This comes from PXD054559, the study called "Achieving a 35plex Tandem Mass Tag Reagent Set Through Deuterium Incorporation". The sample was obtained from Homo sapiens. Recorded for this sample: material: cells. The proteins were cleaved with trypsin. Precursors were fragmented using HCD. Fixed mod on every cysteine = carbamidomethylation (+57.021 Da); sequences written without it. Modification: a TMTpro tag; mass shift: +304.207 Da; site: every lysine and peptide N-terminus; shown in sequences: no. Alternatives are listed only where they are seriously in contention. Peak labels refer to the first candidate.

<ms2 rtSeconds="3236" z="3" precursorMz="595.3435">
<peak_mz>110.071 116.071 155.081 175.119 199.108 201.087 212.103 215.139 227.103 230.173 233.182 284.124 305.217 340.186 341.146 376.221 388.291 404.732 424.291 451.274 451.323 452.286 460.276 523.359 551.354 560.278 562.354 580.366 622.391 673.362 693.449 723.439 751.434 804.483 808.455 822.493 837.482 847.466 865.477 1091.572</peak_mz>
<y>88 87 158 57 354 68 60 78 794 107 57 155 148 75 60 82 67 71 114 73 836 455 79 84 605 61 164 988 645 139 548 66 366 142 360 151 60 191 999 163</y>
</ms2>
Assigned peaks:
451.323  y1 +K
580.366  y2 +E
693.449  y3 +L
822.493  y4 +E
460.276  y5++ +P
452.286  b1 +F
551.354  b2 +V
622.391  b3 +A
751.434  b4 +E
808.455  b5 +G
865.477  b6 +G
1091.572  b8 +PE
562.354  y2-H2O
804.483  y4-H2O
451.274  y5-H2O++
847.466  b6-H2O
424.291  a1
523.359  a2
723.439  a4
837.482  a6
155.081  internal GP
199.108  internal PE-CO
201.087  internal AE
212.103  internal GGP
227.103  internal PE
284.124  internal GPE
340.186  internal PEL
341.146  internal EGGP
305.217  tag ion
Proposed sequence: FVAEGGPELEK, probability 0.99
PTMs: only the fixed ones
Mass error: +4.1 ppm
Matched intensity: 91%
Bond coverage: 10 of 10
Protein match: SURP and G-patch domain-containing protein 1 (SUGP1, Q8IWZ8)
Location: 198-208
Measured neutral mass: 1783.009 Da
Stretches of unproven order: none